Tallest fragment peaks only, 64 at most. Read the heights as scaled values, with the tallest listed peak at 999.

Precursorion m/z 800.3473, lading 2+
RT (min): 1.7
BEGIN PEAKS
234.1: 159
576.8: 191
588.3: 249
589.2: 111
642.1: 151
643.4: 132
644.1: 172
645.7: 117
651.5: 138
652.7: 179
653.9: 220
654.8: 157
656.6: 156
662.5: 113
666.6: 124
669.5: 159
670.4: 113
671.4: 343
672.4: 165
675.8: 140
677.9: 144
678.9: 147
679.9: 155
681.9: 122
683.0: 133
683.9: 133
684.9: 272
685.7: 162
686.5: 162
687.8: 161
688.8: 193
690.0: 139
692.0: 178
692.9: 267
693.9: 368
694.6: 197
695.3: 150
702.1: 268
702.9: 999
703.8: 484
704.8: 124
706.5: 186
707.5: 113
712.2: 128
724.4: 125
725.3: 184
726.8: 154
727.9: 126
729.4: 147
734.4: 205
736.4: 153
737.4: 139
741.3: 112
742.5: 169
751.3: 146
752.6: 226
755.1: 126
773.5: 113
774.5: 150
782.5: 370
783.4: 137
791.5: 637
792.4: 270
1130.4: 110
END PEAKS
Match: EETGSQENHPQESK
Confidence: 0.35
Precursor neutral mass: 1598.680 Da
Peak identities:
ion	m/z
y2	234.1
y5	588.3
y5 iso1	589.2
y12++	671.4
y6	725.3
parent-H2O++	791.5

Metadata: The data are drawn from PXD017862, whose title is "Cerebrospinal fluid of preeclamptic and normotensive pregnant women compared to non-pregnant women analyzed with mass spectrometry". Sample: Homo sapiens. The study asks whether pregnancy-related proteins in cerebrospinal fluid are associated with preeclampsia. CSF collected at spinal anesthesia from preeclamptic women, normotensive pregnant women and non-pregnant women was compared by label-free proteomics. Experimental condition: material: cerebrospinal fluid; clinical group: non-pregnant. Enzymatic digestion was performed using trypsin. Acquisition: HCD on Orbitrap Fusion Lumos. Expect fragment mass errors of up to 0.5 m/z.